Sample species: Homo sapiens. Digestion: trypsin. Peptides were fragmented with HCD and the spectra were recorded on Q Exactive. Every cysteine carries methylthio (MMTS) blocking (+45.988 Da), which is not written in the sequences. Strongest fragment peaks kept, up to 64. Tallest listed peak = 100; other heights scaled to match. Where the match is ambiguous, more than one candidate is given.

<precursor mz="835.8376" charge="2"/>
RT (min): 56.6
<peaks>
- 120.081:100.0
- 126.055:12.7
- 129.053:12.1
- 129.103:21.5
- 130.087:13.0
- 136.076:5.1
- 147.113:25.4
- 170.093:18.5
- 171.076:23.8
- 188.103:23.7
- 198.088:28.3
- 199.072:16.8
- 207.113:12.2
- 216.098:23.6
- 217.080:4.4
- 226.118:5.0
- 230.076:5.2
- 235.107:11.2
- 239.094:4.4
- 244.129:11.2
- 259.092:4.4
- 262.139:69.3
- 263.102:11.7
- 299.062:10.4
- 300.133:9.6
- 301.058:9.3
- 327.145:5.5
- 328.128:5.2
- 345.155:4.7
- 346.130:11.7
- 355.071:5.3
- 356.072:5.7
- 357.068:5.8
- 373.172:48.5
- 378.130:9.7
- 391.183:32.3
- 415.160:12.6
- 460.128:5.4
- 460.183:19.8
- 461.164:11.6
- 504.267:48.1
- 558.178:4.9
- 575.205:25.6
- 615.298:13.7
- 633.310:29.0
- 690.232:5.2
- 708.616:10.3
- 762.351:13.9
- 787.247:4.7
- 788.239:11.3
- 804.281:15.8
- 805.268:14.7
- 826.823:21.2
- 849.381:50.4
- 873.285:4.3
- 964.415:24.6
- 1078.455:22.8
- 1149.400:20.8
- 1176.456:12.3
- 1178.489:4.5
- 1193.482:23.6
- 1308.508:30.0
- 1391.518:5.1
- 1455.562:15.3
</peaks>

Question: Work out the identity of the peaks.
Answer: {"120.08": "F immonium", "129.10": "y1-H2O", "130.09": "y1-NH3", "147.11": "y1", "188.10": "a2", "198.09": "b2-H2O", "199.07": "b2-NH3", "207.11": "SF-CO internal", "216.10": "b2", "230.08": "DN internal", "235.11": "SF internal", "244.13": "y2-H2O", "259.09": "EE internal", "262.14": "y2", "263.10": "FD internal", "345.16": "b3-H2O", "373.17": "y3-H2O", "378.13": "FDD internal", "391.18": "y3", "460.13": "DDND internal", "460.18": "b4-H2O", "461.16": "b4-NH3", "504.27": "y4", "575.21": "b5-H2O", "615.30": "y5-H2O", "633.31": "y5", "690.23": "b6-NH3", "762.35": "y6", "804.28": "b7-H2O", "805.27": "b7-NH3", "849.38": "y7", "964.42": "y8", "1078.46": "y9", "1149.40": "b10-H2O", "1176.46": "y10-NH3", "1193.48": "y10", "1308.51": "y11", "1391.52": "b12-H2O"}

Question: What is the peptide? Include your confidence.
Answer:
1. QSFDDNDSEELEDK, probability 0.99

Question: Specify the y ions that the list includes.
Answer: y1, y2, y3, y4, y5, y6, y7, y8, y9, y10 and y11.

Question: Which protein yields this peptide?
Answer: Eukaryotic translation initiation factor 5B (EIF5B, O60841), residues 106 to 119.